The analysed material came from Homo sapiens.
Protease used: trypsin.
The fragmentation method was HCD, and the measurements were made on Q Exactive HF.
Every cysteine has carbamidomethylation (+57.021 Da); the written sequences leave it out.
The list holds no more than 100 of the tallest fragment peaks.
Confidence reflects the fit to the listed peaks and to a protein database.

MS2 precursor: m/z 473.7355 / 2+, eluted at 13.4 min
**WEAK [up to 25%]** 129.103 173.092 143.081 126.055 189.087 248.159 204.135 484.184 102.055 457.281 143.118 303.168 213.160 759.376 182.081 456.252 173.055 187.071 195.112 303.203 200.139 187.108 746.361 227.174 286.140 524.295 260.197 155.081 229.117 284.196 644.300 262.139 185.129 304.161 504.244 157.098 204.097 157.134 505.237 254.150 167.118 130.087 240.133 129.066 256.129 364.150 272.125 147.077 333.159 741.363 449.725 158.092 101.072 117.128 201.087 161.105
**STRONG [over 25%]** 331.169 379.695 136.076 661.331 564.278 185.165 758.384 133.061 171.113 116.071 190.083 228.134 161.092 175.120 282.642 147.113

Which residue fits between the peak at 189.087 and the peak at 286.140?
Between the peaks lies a gap of 97.053, matching proline (P), for which the residue mass is 97.053.

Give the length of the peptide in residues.
A total of 8 residues.

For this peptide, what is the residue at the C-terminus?
Arginine [R].

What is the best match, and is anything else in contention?
STPPPYER
How sure: probable

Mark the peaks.
y1	175.120
y2	304.161
y4	564.278
y4++	282.642
y5	661.331
y5++	331.169
y6	758.384
y6++	379.695
b2	189.087
b3	286.140
y1-NH3	158.092
y5-NH3	644.300
y6-NH3	741.363
a2	161.092
internal-PP-CO	167.118
internal-PP	195.112
imm E	102.055
imm Y	136.076

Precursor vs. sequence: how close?
Using the theoretical m/z of 473.7351, one obtains an error of +0.9 ppm.